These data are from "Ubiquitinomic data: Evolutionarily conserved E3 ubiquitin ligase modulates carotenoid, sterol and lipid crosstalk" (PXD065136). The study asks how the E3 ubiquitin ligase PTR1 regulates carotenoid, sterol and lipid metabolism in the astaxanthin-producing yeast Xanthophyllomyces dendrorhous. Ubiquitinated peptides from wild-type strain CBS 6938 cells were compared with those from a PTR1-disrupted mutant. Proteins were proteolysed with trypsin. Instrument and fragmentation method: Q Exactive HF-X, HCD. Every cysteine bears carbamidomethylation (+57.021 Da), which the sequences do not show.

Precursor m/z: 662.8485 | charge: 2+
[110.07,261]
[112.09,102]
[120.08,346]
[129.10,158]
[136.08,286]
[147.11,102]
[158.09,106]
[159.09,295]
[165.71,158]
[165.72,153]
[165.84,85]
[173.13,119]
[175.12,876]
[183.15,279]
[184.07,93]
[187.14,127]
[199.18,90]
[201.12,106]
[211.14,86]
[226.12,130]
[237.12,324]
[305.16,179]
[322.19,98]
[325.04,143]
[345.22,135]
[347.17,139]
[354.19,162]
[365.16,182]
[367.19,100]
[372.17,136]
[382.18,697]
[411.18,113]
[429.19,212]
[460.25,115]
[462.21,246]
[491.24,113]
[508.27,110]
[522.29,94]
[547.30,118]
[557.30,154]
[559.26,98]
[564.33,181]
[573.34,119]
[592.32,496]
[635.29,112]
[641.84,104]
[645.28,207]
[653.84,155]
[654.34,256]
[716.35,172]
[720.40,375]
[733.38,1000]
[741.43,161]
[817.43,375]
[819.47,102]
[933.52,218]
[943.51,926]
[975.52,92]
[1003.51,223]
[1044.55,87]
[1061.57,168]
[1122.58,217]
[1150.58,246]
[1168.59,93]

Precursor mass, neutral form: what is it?
1323.682 Da = 2 × (m/z − 1.00728).

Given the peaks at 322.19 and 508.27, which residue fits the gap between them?
The spacing comes out at 186.08. That corresponds to tryptophan (W), residue mass 186.08.

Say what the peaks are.
y5 (733.38), y7 (943.51), y1 (175.12), b3 (382.18), b5 (592.32), b7 (817.43), immonium F (120.08), immonium W (159.09), internal PI-CO (183.15), precursor-NH3 2+ (654.34), b4-NH3 (462.21), b9 (1150.58), b8 (1003.51), a9 (1122.58), b3-NH3 (365.16), a5 (564.33), y2-NH3 (305.16), y5-NH3 (716.35), a3 (354.19), precursor-H2O 2+ (653.84), internal PQ (226.12), y3-NH3 (491.24), y3 (508.27), y1-NH3 (158.09), immonium R-NH3 (112.09), y5 2+ (367.19), y2 (322.19), a8 (975.52), internal PI (211.14)

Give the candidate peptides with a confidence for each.
- (pyro)-QNRPIPQWFR [0.99]